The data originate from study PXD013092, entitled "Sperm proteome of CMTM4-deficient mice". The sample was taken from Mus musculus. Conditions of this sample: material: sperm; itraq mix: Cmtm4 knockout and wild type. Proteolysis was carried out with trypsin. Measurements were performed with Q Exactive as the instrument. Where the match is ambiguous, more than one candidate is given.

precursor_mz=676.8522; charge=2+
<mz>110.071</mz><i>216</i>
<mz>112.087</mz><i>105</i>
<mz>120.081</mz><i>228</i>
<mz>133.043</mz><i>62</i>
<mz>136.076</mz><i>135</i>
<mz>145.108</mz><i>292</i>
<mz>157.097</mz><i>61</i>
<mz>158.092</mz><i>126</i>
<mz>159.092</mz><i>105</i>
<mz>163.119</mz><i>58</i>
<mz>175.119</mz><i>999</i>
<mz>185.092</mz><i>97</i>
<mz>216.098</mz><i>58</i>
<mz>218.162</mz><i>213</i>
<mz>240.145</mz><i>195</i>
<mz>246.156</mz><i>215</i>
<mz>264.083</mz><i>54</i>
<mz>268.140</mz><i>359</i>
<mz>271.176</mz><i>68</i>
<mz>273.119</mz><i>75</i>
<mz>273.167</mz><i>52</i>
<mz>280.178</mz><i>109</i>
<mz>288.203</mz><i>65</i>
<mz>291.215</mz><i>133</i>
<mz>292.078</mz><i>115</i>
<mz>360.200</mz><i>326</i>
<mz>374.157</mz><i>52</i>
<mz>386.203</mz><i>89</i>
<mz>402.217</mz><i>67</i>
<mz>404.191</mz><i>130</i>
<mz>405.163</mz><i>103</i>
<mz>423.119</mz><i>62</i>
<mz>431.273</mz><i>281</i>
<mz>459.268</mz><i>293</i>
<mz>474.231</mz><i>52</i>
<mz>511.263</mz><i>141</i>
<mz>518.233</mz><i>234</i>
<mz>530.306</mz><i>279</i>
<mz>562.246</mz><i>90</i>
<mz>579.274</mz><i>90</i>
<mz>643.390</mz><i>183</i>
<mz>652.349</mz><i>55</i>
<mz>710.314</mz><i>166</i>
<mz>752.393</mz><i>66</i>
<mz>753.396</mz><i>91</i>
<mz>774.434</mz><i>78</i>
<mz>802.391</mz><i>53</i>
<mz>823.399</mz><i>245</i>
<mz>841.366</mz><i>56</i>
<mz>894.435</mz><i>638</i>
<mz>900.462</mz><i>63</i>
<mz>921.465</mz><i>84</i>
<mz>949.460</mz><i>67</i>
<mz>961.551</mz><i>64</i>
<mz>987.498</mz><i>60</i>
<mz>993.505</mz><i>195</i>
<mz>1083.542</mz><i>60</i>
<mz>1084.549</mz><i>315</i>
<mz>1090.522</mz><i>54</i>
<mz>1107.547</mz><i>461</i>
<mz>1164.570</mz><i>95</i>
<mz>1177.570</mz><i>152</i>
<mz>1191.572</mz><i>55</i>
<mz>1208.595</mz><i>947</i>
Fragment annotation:
175.119 → y1 +R
288.203 → y2 +L
579.274 → y4 +C(+57.02)M
710.314 → y5 +M
823.399 → y6 +L
894.435 → y7 +A
993.505 → y8 +V
1107.547 → y9 +N
246.156 → b1 +(+144.10)-T
360.200 → b2 +N
459.268 → b3 +V
530.306 → b4 +A
643.390 → b5 +L
774.434 → b6 +M
158.092 → y1-NH3
271.176 → y2-NH3
402.217 → y3-NH3
562.246 → y4-NH3
1090.522 → y9-NH3
218.162 → a1
431.273 → a3
264.083 → int(MC(+57.02)-CO)
292.078 → int(MC(+57.02))
405.163 → int(LMC(+57.02))
423.119 → int(MC(+57.02)M)
112.087 → imm(R-NH3)
133.043 → imm(C(cam))
145.108 → intact tag
Possible peptides:
#1 (+144.10)-TNVALMC(+57.02)MLR | 99%
Elemental formula: C53[13C]3H101N16[15N]O15S3 | Monoisotopic mass: 1351.6896 Da | Cleavages seen: 8 of 9 | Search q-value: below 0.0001 | Organism: Mus musculus